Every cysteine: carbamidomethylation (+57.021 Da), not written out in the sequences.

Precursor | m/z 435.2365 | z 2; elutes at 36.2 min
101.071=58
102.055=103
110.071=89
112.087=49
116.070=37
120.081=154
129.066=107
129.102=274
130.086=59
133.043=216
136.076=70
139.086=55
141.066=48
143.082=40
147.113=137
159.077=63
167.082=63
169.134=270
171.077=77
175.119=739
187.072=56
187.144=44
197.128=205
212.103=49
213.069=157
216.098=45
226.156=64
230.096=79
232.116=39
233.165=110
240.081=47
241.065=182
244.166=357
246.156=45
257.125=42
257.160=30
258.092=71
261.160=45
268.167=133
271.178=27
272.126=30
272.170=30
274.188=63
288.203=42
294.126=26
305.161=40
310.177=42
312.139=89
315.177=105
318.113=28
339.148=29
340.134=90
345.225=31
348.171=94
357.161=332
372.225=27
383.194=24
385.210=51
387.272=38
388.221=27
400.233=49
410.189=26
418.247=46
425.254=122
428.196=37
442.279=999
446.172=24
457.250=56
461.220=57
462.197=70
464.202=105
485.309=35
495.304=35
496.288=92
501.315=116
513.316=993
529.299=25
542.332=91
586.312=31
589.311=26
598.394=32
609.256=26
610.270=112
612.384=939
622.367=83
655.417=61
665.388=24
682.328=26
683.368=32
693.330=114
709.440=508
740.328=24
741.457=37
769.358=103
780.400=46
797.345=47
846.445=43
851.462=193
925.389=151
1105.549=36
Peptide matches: {"CPVAPVAR": "almost certain, 99%"}
Modifications: only the fixed ones
Chemical formula: C37H64N12O10S
Intensity explained: 52%
Cleavages seen: 7 of 7
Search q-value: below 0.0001
Observed mass: 868.458 Da
Peak labels: imm(R-NH3) (112.087) | a1 (133.043) | PV-CO internal (169.134) | y1 (175.119) | PV internal (197.128) | a2 (230.096) | b2-H2O (240.081) | y2 (246.156) | y5²⁺ (257.160) | b2 (258.092) | PVA internal (268.167) | b3-H2O (339.148) | y3 (345.225) | b3 (357.161) | b4-H2O (410.189) | y4-NH3 (425.254) | b4 (428.196) | y4 (442.279) | y5-NH3 (496.288) | y5 (513.316) | y6 (612.384) | y7 (709.440)

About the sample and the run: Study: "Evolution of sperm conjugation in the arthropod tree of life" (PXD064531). The sample: organism: Cuerna striata; material: spermatostyles (pooled from several males); extract: SDS-PAGE gel slice, in-gel tryptic digest; fraction: gel slice 3. The proteins underwent trypsin digestion. MS/MS acquired on Orbitrap Fusion Lumos.